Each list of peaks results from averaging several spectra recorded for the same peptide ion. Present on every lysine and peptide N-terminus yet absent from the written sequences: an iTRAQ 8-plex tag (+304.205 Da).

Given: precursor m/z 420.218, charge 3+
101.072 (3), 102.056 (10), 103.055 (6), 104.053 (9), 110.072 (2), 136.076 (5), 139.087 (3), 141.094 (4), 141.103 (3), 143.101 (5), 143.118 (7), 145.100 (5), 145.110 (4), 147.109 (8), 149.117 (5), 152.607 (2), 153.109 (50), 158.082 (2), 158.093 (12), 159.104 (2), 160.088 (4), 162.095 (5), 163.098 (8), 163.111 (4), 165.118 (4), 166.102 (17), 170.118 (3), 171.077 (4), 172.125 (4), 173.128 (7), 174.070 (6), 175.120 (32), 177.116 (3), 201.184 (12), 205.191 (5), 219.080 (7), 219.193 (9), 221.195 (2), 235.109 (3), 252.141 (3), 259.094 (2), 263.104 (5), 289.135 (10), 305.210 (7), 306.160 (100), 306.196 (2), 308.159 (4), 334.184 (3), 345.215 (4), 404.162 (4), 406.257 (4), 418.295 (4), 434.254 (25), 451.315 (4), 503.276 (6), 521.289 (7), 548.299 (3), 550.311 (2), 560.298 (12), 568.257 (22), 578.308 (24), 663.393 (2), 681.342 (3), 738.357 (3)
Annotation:
175.120 → y1 +R
306.160 → y2 +M
568.257 → y4 +FD
681.342 → y5 +L
738.357 → y6 +G
434.254 → b1 +E
521.289 → b2 +S
578.308 → b3 +G
158.093 → y1-NH3
289.135 → y2-NH3
404.162 → y3-NH3
503.276 → b2-H2O
560.298 → b3-H2O
406.257 → a1
550.311 → a3
235.109 → int FD-CO
263.104 → int FD
102.056 → imm. E
104.053 → imm. M
305.210 → tag ion
Peptide candidates:
  ESGLFDMR (confident)
Elemental formula: C47[13C]7H87N14[15N]O17S; Explained intensity: 54%; Backbone bonds with an ion: 6 of 7; Protein: 4-hydroxy-tetrahydrodipicolinate reductase (dapB, P04036); Location: 258-265; Organism: Escherichia coli; Residues whose order the peaks leave open: F5-D6

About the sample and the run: This sample is of Escherichia coli origin. Fragmentation was carried out by HCD.